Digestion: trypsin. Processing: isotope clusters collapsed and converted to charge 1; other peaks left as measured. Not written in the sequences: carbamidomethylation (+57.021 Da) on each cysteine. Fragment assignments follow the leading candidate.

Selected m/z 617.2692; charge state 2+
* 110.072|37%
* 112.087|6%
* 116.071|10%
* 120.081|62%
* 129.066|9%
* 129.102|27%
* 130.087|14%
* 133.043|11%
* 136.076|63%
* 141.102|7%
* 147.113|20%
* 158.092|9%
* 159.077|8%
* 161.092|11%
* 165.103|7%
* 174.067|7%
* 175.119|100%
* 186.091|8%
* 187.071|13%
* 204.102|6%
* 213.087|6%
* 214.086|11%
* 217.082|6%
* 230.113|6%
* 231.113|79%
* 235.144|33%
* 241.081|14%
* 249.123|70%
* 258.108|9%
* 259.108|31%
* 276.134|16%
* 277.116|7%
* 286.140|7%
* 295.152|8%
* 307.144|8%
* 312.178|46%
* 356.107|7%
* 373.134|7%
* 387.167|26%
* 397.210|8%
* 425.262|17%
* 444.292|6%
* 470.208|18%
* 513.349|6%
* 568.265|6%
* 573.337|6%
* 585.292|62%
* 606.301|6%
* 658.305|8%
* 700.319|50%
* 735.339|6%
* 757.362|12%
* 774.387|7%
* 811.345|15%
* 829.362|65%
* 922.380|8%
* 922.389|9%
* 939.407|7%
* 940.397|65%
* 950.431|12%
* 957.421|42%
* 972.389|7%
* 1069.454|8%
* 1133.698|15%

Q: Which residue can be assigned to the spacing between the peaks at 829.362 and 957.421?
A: Subtraction gives 128.059, which matches the residue mass of glutamine (Q) (128.059).

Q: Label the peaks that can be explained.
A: 175.12 -> y1 | 312.18 -> y2 | 425.26 -> y3 | 585.29 -> y4 | 700.32 -> y5 | 829.36 -> y6 | 957.42 -> y7 | 277.12 -> b2 | 158.09 -> y1-NH3 | 295.15 -> y2-NH3 | 568.27 -> y4-NH3 | 811.35 -> y6-H2O | 939.41 -> y7-H2O | 940.40 -> y7-NH3 | 470.21 -> y7-H2O^2 | 259.11 -> b2-H2O | 387.17 -> b3-H2O | 249.12 -> a2 | 230.11 -> internal-QE-CO | 258.11 -> internal-QE | 276.13 -> internal-FQ | 373.13 -> internal-QED | 110.07 -> imm. H | 112.09 -> imm. R-NH3 | 120.08 -> imm. F | 133.04 -> imm. C(cam)

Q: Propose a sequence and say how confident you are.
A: EFQEDCLHR
Match confidence: 0.99

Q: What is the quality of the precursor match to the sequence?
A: theoretical_mz=617.2695; error=-0.5 ppm.

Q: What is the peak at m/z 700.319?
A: m/z: 700.319 | Ion: y5 | Description: the last 5 residues (DCLHR), charge 1+

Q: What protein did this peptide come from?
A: Cysteine protease (SFRICE_007342, A0A2H1WZJ1, Spodoptera frugiperda), residues 194 to 202; the same sequence is also encoded elsewhere (other genes: 2).